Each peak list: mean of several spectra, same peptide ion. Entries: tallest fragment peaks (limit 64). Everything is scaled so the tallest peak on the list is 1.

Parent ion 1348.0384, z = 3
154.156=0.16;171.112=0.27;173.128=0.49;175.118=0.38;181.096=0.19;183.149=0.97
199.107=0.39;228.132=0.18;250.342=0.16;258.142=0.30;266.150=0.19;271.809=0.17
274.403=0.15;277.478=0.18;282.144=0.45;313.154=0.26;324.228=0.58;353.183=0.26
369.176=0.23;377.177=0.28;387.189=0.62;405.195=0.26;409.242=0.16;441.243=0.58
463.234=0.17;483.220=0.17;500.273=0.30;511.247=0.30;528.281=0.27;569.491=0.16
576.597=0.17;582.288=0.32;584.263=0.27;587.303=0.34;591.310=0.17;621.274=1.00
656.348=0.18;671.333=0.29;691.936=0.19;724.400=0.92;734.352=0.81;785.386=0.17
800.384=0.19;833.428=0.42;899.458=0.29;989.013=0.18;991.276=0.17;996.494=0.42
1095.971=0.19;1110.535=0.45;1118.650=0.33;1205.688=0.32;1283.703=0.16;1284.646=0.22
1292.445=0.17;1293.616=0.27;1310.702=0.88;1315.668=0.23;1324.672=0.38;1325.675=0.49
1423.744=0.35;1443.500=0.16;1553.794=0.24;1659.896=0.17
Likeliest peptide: SLEGLSPTN(+0.98)KPSVPILAIPTTAGTAAEVTIN(+0.98)YVITDEEK (0.90)
Mods: deamidation on N9 and deamidation on N31 | Formula: C179H293N41O64 | Cleavages seen: 11 of 38 | Protein match: Lactaldehyde reductase (fucO, P0A9S1) | Residues whose order the peaks leave open: S1-G4, P7-V13, P14-A26, E27-V28, T29-N31, T35-D36, E37-K39
Assigned peaks: {"173.13": "a2", "258.14": "y2-H2O", "324.23": "int PIL", "369.18": "b4-H2O", "387.19": "b4", "405.20": "y3", "500.27": "b5", "587.30": "b6", "621.27": "y5", "656.35": "b13++", "734.35": "y6", "833.43": "y7", "996.49": "y8", "1325.68": "y11", "1553.79": "y13"}

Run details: The sample was taken from Escherichia coli. MS/MS fragmentation: HCD.